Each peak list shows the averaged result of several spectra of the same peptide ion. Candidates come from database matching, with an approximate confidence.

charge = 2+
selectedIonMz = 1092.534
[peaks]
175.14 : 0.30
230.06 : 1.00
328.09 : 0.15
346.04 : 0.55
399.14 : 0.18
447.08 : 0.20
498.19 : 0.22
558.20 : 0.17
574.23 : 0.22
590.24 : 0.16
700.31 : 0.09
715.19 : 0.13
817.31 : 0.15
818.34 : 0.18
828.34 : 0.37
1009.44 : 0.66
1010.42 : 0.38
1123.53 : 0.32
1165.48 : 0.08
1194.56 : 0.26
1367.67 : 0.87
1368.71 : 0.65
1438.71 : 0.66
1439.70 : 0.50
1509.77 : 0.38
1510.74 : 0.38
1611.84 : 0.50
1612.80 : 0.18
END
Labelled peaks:
175.14  y1 +R
590.24  y5
1009.44  y9
1367.67  y13
1438.71  y14 +A
1509.77  y15 +A
346.04  b3 +MDV
574.23  b5 +EV
817.31  b8 +TAA
328.09  b3-H2O
447.08  a4
1010.42  y9 M+1
1368.71  y13 M+1
1439.70  y14 M+1
1510.74  y15 M+1
Putative peptide: MDVEVTAASSALYGQAETGKR
Posterior probability: 90%
PTMs: none; Chemical formula: C91H150N26O34S; Share of listed intensity explained: 63%; Backbone bonds with an ion: 8 of 20; Order not shown by the fragments: M1-V3, E4-V5, S9-L12, Y13-A16, E17-K20

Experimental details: The specimen is from Zea mays. The fragmentation method was HCD. Fragment m/z values are accurate only to about 0.5.